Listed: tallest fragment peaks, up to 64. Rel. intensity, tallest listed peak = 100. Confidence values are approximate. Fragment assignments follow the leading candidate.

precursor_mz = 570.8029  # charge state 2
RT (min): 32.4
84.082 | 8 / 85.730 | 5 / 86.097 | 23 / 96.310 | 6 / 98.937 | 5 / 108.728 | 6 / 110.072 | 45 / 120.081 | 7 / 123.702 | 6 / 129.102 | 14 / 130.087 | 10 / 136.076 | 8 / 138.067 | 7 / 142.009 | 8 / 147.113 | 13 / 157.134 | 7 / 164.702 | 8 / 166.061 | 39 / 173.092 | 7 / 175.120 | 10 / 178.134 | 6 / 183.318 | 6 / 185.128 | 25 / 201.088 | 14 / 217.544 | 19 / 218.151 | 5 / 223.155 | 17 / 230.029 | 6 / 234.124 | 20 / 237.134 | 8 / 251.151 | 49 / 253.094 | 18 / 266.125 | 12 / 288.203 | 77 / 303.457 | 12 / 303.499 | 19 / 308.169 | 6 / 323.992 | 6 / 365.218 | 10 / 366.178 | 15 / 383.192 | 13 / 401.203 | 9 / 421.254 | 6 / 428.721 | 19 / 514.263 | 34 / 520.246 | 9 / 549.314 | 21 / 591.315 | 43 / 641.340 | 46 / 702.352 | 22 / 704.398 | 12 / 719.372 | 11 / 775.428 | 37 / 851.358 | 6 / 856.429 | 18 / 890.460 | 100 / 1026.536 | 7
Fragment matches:
86.10  immonium L/I
110.07  immonium H
173.09  int. AT
175.12  y1
223.16  a2
251.15  b2
253.09  int. HD
288.20  y2
366.18  b3
401.20  int. DATI
514.26  y9++
704.40  y6
775.43  y7
890.46  y8
Possible identities: {"IHDATISDLR": "secure, 99%"}
PTMs: none | Mass error: -2.0 ppm | Bonds covered: 6 of 9 | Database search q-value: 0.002 | Protein's organism: Drosophila melanogaster
Likely co-fragmented peptide: IAVHQPEFAK/2 at m/z 570.32, with y1 147.11, b2 185.13, y2 218.15, y3 365.22, b4 421.25, b5 549.31, y5 591.32, y6 719.37, y7 856.43, y9 1026.54

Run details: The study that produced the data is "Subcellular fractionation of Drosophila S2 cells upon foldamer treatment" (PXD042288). Source organism: Drosophila melanogaster. Sample conditions: material: cultured cells; medium: Schneider's Drosophila medium; time: 48 h. Cleaved with trypsin. Peptides were fragmented with HCD and the spectra were recorded on Q Exactive HF.